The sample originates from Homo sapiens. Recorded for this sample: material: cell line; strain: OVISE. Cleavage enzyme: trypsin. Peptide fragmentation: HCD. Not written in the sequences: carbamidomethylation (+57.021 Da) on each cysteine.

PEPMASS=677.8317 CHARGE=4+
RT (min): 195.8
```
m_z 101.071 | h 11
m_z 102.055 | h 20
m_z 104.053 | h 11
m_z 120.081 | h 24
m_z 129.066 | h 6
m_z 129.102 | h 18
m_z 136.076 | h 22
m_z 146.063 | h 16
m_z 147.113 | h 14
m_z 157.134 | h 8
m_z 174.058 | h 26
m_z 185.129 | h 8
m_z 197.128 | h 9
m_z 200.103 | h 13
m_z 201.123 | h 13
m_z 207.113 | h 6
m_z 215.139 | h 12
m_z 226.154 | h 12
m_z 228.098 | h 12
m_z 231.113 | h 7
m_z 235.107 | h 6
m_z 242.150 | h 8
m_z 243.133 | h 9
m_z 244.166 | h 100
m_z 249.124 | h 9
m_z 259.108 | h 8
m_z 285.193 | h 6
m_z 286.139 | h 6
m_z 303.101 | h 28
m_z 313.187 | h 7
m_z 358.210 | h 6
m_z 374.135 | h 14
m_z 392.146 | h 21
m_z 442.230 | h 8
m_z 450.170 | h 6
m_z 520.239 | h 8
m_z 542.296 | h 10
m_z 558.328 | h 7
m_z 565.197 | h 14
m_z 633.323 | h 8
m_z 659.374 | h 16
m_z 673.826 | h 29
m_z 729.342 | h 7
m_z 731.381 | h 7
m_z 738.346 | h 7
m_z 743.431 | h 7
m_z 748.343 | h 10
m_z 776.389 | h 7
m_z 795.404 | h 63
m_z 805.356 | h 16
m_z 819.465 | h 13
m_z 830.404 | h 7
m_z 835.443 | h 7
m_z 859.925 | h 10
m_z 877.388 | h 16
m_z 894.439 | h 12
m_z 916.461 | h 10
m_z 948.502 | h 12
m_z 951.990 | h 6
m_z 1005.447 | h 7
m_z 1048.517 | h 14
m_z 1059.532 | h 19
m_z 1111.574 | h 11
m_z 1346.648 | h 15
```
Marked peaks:
Imm-Q	101.071
Imm-E	102.055
Imm-M	104.053
Imm-F	120.081
internal GA	129.066
y1-H2O+	129.102
a1+	146.063
y1+	147.113
internal AL-CO	157.134
b1+	174.058
internal AL	185.129
internal GAA	200.103
internal LE-CO	215.139
y2-H2O+	226.154
internal LGA	242.150
internal LE	243.133
y2+	244.166
internal DLG	286.139
b2+	303.101
internal LGAA	313.187
internal EFD-H2O	374.135
internal EFD	392.146
b3+	450.170
internal PTSQK	542.296
b4+	565.197
y8+	738.346
y17++	795.404
y18++	859.925
y10+	894.439
y19++	916.461
y20++	951.990
y12+	1048.517
Interpretation: [Acetyl]-MEFDLGAALEPTSQKPGVGAGHGGDPK
Posterior probability: 0.99
Elemental formula: C117H182N32O40S | Calculated monoisotopic mass: 2707.2912 Da | Precursor mass error: +2.4 ppm | Backbone bonds with an ion: 13 of 26 | Source protein: Immortalization up-regulated protein (IMUP, Q9GZP8) | Measured neutral mass: 2707.298 Da | Order taken from the database: L5-A7, P11-K15, P16-G17, V18-G19, A20-D25